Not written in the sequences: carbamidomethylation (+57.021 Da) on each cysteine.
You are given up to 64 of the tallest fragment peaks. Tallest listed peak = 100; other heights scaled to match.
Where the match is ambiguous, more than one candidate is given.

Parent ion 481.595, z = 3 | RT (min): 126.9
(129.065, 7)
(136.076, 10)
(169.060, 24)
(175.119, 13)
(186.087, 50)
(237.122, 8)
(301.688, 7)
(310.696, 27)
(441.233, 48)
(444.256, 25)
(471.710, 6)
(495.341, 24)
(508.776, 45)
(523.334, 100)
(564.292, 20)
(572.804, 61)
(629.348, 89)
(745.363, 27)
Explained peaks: 175.119 [y1], 301.688 [y5++], 444.256 [y8++], 508.776 [y9++], 572.804 [y10++], 629.348 [y11++], 186.087 [b2], 564.292 [y10-NH3++], 169.060 [b2-NH3]
Match: GQLQEVADRLASR (prob. 99%)
PTMs: none
Molecular formula: C59H103N21O21
Calculated monoisotopic mass: 1441.7637 Da
Intensity explained: 57%
Bonds covered: 6 of 12
Species: Pseudomonas putida
Observed mass: 1441.763 Da
Order not shown by the fragments: G1-Q2, V6-D8, R9-S12

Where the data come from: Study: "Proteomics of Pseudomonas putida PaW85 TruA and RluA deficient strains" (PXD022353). Source organism: Pseudomonas putida KT2440. Sample details: strain: PaW85 (KT2440 isogenic); material: whole cells; genotype: wild type; medium: M9 glucose + casamino acids; time: mid-log phase. The protease here was trypsin. Instrument of acquisition: LTQ Orbitrap XL.